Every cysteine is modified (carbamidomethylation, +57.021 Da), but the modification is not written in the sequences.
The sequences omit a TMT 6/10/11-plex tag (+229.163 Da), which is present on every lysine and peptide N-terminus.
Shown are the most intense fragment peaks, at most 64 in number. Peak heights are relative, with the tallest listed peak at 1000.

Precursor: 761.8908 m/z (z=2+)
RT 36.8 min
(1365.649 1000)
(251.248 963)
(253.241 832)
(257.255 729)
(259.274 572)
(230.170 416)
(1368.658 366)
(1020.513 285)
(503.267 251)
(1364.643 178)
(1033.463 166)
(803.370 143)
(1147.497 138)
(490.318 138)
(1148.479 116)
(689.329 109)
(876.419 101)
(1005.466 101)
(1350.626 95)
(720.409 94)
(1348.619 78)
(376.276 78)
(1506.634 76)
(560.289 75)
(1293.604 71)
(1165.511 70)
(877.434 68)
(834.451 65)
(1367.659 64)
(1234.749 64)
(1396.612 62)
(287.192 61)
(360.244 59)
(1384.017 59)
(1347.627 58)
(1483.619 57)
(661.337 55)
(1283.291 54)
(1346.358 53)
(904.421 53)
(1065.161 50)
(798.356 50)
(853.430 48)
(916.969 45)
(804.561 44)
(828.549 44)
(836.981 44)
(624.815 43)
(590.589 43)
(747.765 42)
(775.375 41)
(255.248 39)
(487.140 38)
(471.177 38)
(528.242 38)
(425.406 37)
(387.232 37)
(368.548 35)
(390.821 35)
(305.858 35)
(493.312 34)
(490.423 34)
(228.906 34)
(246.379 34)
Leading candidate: GTDGENTENK - very high
Molecular formula: C56[13C]8H105N15[15N]2O25; Backbone bonds with an ion: 8 of 9; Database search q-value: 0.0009; Source protein: Creatine kinase (MGAL_10B074657, A0A8B6CKS3); Protein's organism: Mytilus galloprovincialis; Observed mass: 1521.767 Da; Order not fixed by the main ion series: T2-D3
Peak identities:
376.276  y1
490.318  y2
720.409  y4
834.451  y5
1020.513  y7
287.192  b1
503.267  b3
560.289  b4
689.329  b5
803.370  b6
904.421  b7
1033.463  b8
1147.497  b9
360.244  a2
661.337  a5
775.375  a6
876.419  a7
1005.466  a8
230.170  whole tag

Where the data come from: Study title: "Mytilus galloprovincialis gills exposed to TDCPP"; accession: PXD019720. This one is from Mytilus galloprovincialis. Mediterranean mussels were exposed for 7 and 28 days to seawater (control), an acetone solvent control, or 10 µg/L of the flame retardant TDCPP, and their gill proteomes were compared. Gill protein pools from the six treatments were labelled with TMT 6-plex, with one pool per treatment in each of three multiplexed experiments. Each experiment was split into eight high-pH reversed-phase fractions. The sample: run type: fraction series; material: gills; mixed conditions: control, solvent control (acetone) and TDCPP 10 µg/L at 7 and 28 days; extract: high pH reversed-phase peptide fraction; fraction: fraction 1. Protein cleavage by trypsin. Instrument = LTQ Orbitrap Elite.